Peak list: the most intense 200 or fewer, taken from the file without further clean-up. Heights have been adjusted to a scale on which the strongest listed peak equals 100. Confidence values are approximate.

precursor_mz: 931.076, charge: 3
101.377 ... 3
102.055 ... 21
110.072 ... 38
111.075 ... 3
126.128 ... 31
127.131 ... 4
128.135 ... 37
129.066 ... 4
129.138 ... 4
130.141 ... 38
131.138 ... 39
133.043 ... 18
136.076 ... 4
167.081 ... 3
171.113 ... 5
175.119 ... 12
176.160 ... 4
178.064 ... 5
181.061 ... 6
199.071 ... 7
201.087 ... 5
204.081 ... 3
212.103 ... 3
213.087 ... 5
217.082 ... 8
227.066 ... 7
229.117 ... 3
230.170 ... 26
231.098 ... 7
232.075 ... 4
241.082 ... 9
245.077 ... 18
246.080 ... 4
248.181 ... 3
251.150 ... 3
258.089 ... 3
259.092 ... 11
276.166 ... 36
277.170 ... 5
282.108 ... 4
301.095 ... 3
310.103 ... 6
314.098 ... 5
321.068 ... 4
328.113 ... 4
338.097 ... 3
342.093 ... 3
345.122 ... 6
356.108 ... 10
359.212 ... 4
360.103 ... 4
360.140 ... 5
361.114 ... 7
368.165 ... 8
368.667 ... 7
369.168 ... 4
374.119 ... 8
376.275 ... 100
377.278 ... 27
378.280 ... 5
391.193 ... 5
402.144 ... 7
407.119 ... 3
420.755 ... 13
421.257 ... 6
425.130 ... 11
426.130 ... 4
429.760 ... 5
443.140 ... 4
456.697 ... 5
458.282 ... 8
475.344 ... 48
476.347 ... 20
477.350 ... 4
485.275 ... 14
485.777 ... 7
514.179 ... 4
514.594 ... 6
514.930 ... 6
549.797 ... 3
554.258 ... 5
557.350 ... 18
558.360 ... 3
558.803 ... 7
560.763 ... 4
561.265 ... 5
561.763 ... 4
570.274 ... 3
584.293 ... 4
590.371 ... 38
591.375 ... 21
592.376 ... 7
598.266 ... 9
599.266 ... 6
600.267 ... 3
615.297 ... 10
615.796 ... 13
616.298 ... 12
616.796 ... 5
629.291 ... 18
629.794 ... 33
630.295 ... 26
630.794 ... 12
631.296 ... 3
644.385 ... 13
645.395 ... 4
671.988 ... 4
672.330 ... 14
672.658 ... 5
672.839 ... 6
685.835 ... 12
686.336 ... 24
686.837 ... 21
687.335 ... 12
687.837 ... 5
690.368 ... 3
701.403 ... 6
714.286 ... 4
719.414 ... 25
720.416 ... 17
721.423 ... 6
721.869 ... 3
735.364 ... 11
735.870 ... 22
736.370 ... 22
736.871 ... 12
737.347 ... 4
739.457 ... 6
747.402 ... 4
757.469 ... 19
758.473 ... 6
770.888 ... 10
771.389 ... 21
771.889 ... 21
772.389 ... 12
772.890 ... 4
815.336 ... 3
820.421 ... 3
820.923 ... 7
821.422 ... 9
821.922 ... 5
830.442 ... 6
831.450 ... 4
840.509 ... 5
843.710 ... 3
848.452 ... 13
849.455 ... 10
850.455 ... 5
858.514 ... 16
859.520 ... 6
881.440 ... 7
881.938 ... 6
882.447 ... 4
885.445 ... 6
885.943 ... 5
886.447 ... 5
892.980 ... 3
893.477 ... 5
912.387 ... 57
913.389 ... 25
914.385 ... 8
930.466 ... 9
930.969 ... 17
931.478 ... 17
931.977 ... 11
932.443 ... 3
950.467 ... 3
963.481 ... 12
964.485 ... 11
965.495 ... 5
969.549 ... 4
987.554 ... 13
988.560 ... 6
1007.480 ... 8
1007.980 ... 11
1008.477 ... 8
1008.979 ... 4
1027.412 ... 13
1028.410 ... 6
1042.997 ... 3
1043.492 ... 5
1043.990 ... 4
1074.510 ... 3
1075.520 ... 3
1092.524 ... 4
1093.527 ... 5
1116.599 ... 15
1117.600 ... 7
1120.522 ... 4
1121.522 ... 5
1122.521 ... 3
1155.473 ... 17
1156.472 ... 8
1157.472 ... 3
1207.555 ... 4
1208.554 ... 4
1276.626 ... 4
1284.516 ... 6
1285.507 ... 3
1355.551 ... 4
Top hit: (tmt)-EVVSLTEEC(cam)C(cam)AEGADPTC(cam)YDTR
How sure: 0.99
Modified residues: a TMT 6/10/11-plex tag on the N-terminus, carbamidomethylation on C9, carbamidomethylation on C10 and carbamidomethylation on C18
Monoisotopic mass: 2790.1986 Da
Backbone bonds with an ion: 20 of 21
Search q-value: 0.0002
Species: Mus musculus
Precursor neutral mass: 2790.206 Da
Ions assigned:
ion	m/z
immonium E	102.055
tag reporter	126.128
tag reporter	127.131
tag reporter	128.135
tag reporter	129.138
tag reporter	130.141
tag reporter	131.138
immonium C(cam)	133.043
immonium Y	136.076
y1	175.119
whole tag	230.170
y2	276.166
y2 iso1	277.170
b1	359.212
internal TEE	360.140
y3	391.193
y7^2+	456.697
b2	458.282
y4	554.258
b3	557.350
b4	644.385
y5	714.286
b5-H2O	739.457
b5	757.469
b5 iso1	758.473
y6	815.336
b6-H2O	840.509
b6	858.514
b6 iso1	859.520
y7	912.387
y7 iso1	913.389
y7 iso2	914.385
b7-H2O	969.549
b7	987.554
b7 iso1	988.560
y8	1027.412
y8 iso1	1028.410
b8	1116.599
b8 iso1	1117.600
y10	1155.473
y10 iso1	1156.472
y10 iso2	1157.472
b9	1276.626
y11	1284.516
y12	1355.551

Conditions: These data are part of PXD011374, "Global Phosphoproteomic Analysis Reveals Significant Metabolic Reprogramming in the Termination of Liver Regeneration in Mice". The sample was obtained from Mus musculus. The study maps protein phosphorylation in mouse liver at day 5 after partial hepatectomy, the termination phase of liver regeneration. It compares this with control liver. Samples were TMT-labelled and pooled, fractionated by high-pH reverse-phase chromatography, and phosphopeptides were enriched before LC-MS/MS. Recorded for this sample: material: liver; extract: phosphopeptides (IMAC enrichment). The proteins had been digested by trypsin. The mass spectrometer used was Q Exactive Plus, with HCD as the fragmentation method.